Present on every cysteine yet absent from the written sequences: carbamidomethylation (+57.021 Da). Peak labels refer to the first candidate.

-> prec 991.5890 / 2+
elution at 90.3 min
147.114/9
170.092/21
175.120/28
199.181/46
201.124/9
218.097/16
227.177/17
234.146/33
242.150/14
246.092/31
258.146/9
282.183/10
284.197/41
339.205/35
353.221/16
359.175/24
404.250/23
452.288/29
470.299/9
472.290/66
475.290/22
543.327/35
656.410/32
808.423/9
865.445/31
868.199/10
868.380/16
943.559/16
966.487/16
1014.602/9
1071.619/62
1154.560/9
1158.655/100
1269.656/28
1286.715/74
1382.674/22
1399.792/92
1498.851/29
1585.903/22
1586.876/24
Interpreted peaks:
175.120 y1
199.181 a2
201.124 internal LS
227.177 b2
242.150 internal LQ
258.146 internal GLS
282.183 internal IAP
284.197 b3
472.290 y4
543.327 y5
656.410 y6
943.559 y9
1014.602 y10
1071.619 y11
1158.655 y12
1286.715 y13
1399.792 y14
1498.851 y15
1585.903 y16
Likeliest peptide: LIGLSVLQSGASSIIAPSLR [99%]
Elemental formula: C88H156N24O27
Error: +3.2 ppm
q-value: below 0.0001
Neutral mass: 1981.163 Da
Order taken from the database: S12-I14, P17-L19

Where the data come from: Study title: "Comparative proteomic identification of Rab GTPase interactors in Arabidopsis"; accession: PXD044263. The material is from Arabidopsis thaliana. Sample conditions: strain: Col-0; material: roots; treatment: naphthyl acetic acid; dose: 5 µM; time: 3 days after treatment (17 days growth); medium: 0.3x Murashige and Skoog, 1% sucrose, liquid; extract: anti-GFP co-immunoprecipitation of crosslinked microsomes. Proteolysis was carried out with trypsin. Mass spectrometer: Q Exactive.